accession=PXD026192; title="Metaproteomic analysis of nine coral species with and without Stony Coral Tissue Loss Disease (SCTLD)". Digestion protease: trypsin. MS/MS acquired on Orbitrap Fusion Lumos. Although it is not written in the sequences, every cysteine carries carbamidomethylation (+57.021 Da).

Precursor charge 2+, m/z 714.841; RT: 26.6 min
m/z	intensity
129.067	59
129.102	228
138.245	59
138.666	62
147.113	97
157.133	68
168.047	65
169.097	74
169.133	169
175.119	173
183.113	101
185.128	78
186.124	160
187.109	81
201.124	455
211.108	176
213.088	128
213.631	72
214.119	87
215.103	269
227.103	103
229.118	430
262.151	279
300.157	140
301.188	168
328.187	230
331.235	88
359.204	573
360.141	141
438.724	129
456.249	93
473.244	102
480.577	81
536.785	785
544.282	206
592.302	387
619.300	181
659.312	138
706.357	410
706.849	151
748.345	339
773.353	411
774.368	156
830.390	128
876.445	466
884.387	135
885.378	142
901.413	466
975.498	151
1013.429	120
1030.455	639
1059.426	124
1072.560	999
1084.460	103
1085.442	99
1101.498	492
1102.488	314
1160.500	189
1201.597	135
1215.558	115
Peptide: VDLAEQNDANPSR [99%]
Chemical formula: C57H93N19O24; Explained intensity: 35%; Backbone bonds with an ion: 11 of 12; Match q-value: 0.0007
Peak assignments: 175.12 -> y1, 262.15 -> y2, 359.20 -> y3, 473.24 -> y4, 544.28 -> y5, 659.31 -> y6, 773.35 -> y7, 901.41 -> y8, 1030.46 -> y9, 1101.50 -> y10, 215.10 -> b2, 328.19 -> b3, 884.39 -> y8-NH3, 1013.43 -> y9-NH3, 1084.46 -> y10-NH3, 187.11 -> a2, 300.16 -> internal DLA